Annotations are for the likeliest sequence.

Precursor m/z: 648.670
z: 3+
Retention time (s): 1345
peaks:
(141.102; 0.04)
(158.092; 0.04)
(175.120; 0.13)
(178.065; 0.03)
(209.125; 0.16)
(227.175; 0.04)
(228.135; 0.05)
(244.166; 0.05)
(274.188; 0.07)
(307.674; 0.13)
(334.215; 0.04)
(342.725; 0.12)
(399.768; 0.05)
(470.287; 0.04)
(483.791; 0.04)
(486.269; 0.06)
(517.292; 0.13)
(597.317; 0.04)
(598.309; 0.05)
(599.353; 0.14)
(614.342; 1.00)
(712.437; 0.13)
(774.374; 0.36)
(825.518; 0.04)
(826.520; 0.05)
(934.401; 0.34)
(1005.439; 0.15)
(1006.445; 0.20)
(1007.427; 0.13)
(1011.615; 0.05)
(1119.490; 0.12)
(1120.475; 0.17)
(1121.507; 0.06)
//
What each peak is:
175.120: y1
274.188: y2
517.292: y4
614.342: y5
307.674: y5++
774.374: y6
934.401: y7
1005.439: y8
1119.490: y9
486.269: b4
599.353: b5
712.437: b6
825.518: b7
470.287: b8++
158.092: y1-NH3
597.317: y5-NH3
227.175: IL internal
228.135: LN internal
Peptide: (cam)-KGDKILLNAC(cam)C(cam)PGWVR (likely)

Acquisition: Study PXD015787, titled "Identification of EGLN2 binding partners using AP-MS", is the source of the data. The specimen is from Homo sapiens. The sample: material: cell lysate GST pull-down; extract: GST affinity purification, tryptic peptides. Protease: trypsin. Spectra from Q Exactive, fragmentation method HCD.